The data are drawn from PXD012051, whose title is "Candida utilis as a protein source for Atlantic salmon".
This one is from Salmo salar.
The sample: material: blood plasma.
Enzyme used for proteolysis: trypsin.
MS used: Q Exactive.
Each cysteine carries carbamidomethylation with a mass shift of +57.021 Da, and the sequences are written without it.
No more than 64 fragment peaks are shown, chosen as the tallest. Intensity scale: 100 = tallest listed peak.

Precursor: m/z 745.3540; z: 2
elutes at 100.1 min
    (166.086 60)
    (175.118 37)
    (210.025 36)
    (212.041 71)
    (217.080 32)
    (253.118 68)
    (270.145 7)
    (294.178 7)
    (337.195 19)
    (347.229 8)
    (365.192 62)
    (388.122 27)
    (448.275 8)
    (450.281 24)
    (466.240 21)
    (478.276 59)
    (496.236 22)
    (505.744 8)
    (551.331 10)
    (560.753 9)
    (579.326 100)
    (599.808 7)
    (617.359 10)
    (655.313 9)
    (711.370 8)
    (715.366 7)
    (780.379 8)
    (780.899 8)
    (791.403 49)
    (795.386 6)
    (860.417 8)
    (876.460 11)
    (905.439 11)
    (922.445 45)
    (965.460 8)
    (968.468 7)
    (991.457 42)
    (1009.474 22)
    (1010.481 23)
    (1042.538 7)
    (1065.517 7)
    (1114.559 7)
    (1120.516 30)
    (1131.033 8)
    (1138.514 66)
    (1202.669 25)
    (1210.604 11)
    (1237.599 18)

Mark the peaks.
166.086 y1 +F | 253.118 y2 +S | 365.192 b4 | 478.276 b5 +I | 579.326 b6 +T | 791.403 b8 +PD | 922.445 b9 +M | 1009.474 b10 +S | 1138.514 b11 +E | 991.457 b10-H2O | 496.236 b10-H2O++ | 1120.516 b11-H2O | 560.753 b11-H2O++ | 337.195 a4 | 450.281 a5 | 551.331 a6 | 217.080 int SE | 1010.481 b10 iso1

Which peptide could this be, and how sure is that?
GGLHITPDMSEVSF
Assignment confidence: 99%
Close rivals: none

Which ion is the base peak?
The peak at m/z 579.326 is b6: the first 6 residues (GGLHIT), charge 1+.

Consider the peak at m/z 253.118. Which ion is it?
The m/z 253.118 peak is y2, meaning the last 2 residues (SF), charge 1+.

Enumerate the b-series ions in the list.
b4, b5, b6, b8, b9, b10 and b11.